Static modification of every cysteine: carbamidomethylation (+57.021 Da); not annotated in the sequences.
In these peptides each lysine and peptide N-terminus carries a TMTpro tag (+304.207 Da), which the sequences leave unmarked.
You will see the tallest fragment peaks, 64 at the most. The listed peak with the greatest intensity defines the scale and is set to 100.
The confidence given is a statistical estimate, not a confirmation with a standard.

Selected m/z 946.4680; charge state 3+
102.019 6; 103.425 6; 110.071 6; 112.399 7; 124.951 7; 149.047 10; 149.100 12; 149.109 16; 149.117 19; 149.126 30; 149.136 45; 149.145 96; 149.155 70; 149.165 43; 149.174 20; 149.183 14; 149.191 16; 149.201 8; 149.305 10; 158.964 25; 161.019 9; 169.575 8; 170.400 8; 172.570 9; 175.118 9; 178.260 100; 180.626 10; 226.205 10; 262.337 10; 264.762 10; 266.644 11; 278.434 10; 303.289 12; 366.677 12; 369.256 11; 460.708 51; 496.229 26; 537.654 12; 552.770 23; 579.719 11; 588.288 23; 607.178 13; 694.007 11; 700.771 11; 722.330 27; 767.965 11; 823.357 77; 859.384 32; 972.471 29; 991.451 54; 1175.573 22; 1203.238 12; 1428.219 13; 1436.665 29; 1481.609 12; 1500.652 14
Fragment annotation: {"y1": 175.12, "y6": 722.33, "y7": 859.38, "y8": 972.47, "y12": 1436.67, "b4": 823.36, "b6": 991.45, "b8": 1175.57, "imm(H)": 110.07}
First choice: NECDPALALLSDYVLHNSNTMR - very likely, 90%
Modified residues: only the fixed ones; Precursor mass error: +0.5 ppm; Explained intensity: 23%; Cleavages seen: 8 of 21; Taxon: Mus musculus

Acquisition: Source species: Mus musculus. Recorded for this sample: material: heart. Digest: trypsin. These are HCD spectra acquired on Orbitrap Fusion Lumos.